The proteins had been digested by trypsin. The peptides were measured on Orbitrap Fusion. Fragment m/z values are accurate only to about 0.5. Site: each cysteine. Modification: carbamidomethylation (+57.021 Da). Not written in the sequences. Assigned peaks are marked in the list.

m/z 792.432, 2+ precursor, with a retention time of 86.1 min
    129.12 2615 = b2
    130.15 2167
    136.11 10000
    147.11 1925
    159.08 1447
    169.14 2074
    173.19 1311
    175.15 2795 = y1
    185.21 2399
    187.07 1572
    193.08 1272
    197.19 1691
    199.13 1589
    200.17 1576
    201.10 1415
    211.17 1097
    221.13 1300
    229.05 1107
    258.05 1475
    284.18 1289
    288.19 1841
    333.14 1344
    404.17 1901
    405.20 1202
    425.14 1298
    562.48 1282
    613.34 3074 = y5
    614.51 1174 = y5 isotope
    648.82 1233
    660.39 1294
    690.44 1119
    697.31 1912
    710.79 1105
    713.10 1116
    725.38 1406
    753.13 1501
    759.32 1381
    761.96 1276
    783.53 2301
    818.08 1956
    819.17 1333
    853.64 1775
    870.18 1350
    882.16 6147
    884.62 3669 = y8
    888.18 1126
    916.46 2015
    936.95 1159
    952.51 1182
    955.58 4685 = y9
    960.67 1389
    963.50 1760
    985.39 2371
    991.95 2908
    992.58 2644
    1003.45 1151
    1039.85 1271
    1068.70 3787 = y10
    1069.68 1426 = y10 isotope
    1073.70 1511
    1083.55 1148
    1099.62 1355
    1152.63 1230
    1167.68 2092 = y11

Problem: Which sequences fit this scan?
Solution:
1. AGQCVLATGIPILDR (prob. 99%)

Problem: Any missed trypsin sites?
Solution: Missed cleavages: none.